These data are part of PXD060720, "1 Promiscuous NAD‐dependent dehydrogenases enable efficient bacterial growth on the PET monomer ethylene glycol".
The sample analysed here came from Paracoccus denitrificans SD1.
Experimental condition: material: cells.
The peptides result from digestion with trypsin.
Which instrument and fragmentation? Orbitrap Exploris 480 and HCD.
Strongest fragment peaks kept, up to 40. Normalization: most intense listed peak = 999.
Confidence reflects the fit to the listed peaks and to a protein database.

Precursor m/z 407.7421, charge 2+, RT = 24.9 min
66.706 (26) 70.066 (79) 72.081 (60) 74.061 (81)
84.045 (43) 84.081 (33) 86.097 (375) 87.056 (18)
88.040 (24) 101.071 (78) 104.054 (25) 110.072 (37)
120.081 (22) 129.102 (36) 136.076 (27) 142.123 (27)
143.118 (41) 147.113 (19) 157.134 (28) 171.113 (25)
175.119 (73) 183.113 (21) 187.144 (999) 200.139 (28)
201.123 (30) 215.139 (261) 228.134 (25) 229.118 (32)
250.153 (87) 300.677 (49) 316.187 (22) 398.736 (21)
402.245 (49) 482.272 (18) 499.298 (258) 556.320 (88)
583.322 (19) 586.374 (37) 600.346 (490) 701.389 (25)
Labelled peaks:
175.119 y1
402.245 y3
499.298 y4
250.153 y4++
600.346 y5
300.677 y5++
215.139 b2
316.187 b3
482.272 y4-NH3
583.322 y5-NH3
74.061 a1
187.144 a2
398.736 precursor-H2O++
200.139 internal NI-CO
228.134 internal NI
70.066 imm(P)
86.097 imm(L/I)
87.056 imm(N)
Shortlist:
1. TITPNIR | 0.98
Modified residues: none
Elemental formula: C35H63N11O11
Monoisotopic mass: 813.4709 Da
Bond coverage: 4 of 6
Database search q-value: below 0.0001
From protein: YjbH domain-containing protein (Pden_4134, A1B9K4)
Protein's organism: Paracoccus denitrificans
Observed mass: 813.470 Da
Stretches of unproven order: T1-I2, N5-I6